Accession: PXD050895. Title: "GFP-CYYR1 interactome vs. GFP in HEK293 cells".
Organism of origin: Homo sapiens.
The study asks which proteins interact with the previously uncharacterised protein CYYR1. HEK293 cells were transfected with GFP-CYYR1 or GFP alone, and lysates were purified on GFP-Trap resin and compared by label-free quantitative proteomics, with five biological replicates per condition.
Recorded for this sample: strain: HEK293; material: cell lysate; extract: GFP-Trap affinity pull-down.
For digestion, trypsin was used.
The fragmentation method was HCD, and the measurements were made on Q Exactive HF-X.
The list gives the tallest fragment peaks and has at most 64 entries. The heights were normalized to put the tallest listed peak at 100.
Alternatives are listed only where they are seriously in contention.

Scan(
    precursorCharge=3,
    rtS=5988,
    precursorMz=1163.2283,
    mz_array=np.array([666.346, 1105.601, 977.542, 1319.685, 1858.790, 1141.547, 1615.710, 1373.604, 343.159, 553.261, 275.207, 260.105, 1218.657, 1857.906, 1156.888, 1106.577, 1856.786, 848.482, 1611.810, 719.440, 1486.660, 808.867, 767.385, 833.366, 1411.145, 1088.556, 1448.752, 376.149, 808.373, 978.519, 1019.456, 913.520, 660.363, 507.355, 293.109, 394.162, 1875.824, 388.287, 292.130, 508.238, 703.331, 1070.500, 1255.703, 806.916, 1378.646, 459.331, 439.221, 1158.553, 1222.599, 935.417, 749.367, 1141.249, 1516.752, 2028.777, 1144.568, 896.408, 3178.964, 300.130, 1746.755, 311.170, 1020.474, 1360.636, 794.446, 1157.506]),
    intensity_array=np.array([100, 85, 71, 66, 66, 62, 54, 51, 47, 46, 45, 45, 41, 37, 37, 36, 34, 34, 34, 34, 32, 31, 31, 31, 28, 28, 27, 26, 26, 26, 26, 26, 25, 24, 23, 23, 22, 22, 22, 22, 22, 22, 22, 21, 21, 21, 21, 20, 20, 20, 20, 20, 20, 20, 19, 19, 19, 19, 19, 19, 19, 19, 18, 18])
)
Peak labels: 275.21 [y2 +KK] | 388.29 [y3 +L] | 459.33 [y4 +A] | 719.44 [y6 +LM[+15.9949]] | 848.48 [y7 +E] | 977.54 [y8 +E] | 1105.60 [y9 +Q] | 1218.66 [y10 +L] | 660.36 [y11(2+) +T] | 1448.75 [y12 +E] | 1611.81 [y13 +Y] | 1158.55 [y19(2+)] | 1222.60 [y20(2+) +K] | 1516.75 [y25(2+)] | 1020.47 [b17(2+)] | 1088.56 [y9-NH3] | 439.22 [b4-NH3] | 553.26 [b5-NH3] | 666.35 [b6-NH3] | 767.39 [b7-NH3] | 343.16 [int. LDN] | 376.15 [int. YET-H2O] | 394.16 [int. YET]
Putative peptide: QVLDNLTMEKSDLEMQ[+0.9840]YETLQEELM[+15.9949]ALKK
ID confidence: 80%
Measured neutral mass: 3486.663 Da